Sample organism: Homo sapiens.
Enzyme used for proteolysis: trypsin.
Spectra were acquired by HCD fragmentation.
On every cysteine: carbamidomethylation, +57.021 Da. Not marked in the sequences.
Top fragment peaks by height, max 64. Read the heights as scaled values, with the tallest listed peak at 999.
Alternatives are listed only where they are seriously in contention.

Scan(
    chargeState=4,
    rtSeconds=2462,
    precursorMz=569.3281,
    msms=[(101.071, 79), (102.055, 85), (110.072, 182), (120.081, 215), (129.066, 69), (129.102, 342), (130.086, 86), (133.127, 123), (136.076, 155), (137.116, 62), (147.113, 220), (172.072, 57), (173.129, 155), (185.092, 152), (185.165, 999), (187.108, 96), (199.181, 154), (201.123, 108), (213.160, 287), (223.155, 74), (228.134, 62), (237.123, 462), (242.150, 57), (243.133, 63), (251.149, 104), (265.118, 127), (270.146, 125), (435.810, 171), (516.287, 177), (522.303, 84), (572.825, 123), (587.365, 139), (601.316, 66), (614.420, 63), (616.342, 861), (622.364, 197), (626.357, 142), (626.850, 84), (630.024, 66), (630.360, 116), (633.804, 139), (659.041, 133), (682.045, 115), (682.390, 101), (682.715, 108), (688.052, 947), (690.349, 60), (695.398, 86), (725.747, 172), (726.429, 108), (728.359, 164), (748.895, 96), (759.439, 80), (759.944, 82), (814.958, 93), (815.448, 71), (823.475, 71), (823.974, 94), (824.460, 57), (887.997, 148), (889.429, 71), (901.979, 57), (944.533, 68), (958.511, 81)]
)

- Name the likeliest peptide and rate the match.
  VISSIEQKTDTSDKKLQLIK
How sure: 0.99

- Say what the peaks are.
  [(147.113, "y1"), (614.420, "y5"), (435.810, "y7 2+"), (587.365, "y10 2+"), (695.398, "y12 2+"), (759.439, "y13 2+"), (823.475, "y14 2+"), (887.997, "y15 2+"), (944.533, "y16 2+"), (630.024, "y16 3+"), (659.041, "y17 3+"), (688.052, "y18 3+"), (516.287, "y18 4+"), (725.747, "y19 3+"), (213.160, "b2"), (129.102, "y1-H2O"), (130.086, "y1-NH3"), (814.958, "y14-NH3 2+"), (185.165, "a2"), (101.071, "imm. Q"), (102.055, "imm. E"), (630.360, "y16 3+ isotope"), (759.944, "y13 2+ isotope"), (823.974, "y14 2+ isotope")]